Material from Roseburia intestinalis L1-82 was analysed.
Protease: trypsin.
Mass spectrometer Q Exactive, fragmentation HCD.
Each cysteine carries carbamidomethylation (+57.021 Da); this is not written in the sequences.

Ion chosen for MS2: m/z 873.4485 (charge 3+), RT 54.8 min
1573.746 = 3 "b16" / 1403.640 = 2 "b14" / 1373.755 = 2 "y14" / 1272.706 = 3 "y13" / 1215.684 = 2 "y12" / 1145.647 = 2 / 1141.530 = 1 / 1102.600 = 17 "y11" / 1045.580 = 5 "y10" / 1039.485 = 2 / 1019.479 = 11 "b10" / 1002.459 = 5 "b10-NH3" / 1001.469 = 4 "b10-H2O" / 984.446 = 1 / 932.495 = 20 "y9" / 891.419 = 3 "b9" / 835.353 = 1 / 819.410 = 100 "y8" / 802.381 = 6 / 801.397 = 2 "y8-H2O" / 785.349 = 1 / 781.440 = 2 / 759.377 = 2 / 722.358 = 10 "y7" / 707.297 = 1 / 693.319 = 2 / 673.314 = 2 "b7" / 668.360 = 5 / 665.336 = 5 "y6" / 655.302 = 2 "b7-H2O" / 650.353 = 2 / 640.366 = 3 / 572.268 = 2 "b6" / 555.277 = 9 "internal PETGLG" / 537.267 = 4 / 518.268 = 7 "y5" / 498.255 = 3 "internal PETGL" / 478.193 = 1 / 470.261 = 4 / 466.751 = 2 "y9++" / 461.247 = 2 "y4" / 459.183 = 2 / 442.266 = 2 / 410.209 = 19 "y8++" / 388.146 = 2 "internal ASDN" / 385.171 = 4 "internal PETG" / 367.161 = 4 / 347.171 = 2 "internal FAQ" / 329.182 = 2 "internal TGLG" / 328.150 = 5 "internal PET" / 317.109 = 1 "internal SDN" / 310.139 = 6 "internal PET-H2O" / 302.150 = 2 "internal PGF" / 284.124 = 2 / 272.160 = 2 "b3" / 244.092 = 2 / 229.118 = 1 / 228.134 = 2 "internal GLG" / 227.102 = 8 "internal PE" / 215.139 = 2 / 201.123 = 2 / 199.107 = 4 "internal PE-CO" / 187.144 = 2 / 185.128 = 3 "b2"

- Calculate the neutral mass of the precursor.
  2617.324 Da, where the mass equals 3 times (m/z − 1.00728).

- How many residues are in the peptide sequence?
  Peptide length = 26 residues.

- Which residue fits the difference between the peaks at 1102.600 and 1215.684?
  The observed gap, 113.084, agrees with the residue mass of leucine or isoleucine (L/I), 113.084.

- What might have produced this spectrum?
  IASDNATFAQPETGLGIIPGFGGTQR 0.99

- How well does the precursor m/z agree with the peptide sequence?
  Since the calculated m/z is 873.4452, the error works out to +3.8 ppm.

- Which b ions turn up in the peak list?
  b2, b3, b6, b7, b9, b10, b14 and b16.